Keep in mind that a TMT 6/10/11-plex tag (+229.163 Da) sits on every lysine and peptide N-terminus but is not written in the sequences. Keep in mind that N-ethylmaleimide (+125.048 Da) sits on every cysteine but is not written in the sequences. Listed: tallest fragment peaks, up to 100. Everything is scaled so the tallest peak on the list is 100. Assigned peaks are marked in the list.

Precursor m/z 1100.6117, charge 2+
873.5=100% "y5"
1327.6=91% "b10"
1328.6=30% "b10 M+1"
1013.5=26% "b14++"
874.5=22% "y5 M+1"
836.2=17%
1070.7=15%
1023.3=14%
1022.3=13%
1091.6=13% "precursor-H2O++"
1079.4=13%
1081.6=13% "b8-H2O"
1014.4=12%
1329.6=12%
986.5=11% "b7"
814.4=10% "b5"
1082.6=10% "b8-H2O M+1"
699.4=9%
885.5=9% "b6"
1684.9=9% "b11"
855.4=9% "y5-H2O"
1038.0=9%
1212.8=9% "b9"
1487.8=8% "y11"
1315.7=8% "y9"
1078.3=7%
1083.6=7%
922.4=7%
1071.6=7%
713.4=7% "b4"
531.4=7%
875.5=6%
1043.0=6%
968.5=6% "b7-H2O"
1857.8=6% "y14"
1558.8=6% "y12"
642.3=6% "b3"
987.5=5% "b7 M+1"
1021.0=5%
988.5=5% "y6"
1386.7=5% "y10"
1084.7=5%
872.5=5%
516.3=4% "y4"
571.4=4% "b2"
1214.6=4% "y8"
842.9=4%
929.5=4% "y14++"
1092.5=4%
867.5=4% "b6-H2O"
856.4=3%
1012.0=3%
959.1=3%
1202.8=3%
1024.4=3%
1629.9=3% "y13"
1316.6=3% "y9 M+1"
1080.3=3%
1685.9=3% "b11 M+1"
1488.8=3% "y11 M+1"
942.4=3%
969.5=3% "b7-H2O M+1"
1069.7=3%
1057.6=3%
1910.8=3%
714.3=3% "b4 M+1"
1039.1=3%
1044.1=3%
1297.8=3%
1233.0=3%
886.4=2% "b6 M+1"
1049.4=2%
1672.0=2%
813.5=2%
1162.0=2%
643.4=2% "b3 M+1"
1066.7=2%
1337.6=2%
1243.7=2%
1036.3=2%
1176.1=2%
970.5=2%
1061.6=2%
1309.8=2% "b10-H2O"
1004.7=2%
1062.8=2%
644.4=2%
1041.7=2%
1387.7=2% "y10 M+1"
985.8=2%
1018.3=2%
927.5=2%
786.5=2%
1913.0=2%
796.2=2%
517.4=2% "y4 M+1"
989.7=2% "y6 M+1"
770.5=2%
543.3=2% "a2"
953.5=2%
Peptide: LCAATATILDKPEDR (confidence 99%)
PTMs: only the fixed ones | Formula: C90[13C]8H164N22[15N]2O30S | Monoisotopic mass: 2199.1975 Da | Intensity explained: 64% | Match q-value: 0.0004 | Protein: D-dopachrome decarboxylase (Ddt, O35215) | Location: 23-37 | Organism: Mus musculus

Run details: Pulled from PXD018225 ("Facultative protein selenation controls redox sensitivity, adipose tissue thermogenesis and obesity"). Taxon: Mus musculus. Peptides were produced with trypsin as the protease. The peptide ions were fragmented by CID; the mass spectrometer was LTQ Orbitrap Velos. Low-resolution MS/MS; allow 0.5 m/z on fragment masses.